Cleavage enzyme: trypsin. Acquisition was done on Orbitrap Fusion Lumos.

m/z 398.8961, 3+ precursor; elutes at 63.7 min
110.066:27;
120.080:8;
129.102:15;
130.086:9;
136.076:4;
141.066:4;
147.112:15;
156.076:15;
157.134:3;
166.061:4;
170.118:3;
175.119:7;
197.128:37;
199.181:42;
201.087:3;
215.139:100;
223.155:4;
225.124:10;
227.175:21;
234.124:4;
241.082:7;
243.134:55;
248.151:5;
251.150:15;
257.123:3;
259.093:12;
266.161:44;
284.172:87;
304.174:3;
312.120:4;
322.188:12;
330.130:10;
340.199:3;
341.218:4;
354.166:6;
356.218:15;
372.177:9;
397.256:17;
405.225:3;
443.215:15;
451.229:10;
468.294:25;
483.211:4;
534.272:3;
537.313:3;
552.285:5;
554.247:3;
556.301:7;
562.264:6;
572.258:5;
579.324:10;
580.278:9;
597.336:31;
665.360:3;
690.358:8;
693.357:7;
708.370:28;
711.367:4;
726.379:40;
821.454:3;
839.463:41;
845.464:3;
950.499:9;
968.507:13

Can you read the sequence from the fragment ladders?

The neutral mass calculated from the precursor m/z 398.8961 and charge 3+ is 1193.666 Da.

y series, C-terminal end first, starting from the mass of water plus a proton (19.018):
y1 147.112: +128.094 = K
y2 284.172: +137.060 = H
y3 397.256: +113.084 = L/I
y4 468.294: +71.038 = A
y5 597.336: +129.042 = E
y6 726.379: +129.043 = E
y7 839.463: +113.084 = L/I
y8 968.507: +129.044 = E
Remaining mass between the last y ion and MH+: 226.17 = a mass that would fit L/I + L/I

The b-ion series, read from the N-terminus, with a start of 1.007 (one proton):
b2 227.175: +226.168 = a mass that would fit L/I + L/I
b3 356.218: +129.043 = E

These steps get as far as <226.168>ELEEALHK, leaving the gaps open. Any L could be I.

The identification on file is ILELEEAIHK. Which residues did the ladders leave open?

226.168: IL, 226.168 by calculation
The whole peptide comes to 1193.666 Da, against 1193.666 measured.

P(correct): 99%
Peak labels:
y1	147.112
y2	284.172
y3	397.256
y4	468.294
y5	597.336
y6	726.379
y7	839.463
y8	968.507
b2	227.175
b3	356.218
y1-H2O	129.102
y1-NH3	130.086
y2-H2O	266.161
y5-H2O	579.324
y6-H2O	708.370
y7-H2O	821.454
y8-H2O	950.499
a2	199.181
int. EA	201.087
int. LE-CO	215.139
int. IH-CO	223.155
int. LE-H2O	225.124
int. EE-H2O	241.082
int. LE	243.134
int. IH	251.150
int. EE	259.093
int. EEA-H2O	312.120
int. AIH	322.188
int. EEA	330.130
int. ELE-H2O	354.166
int. ELE	372.177
int. LEEA	443.215
int. EAIH	451.229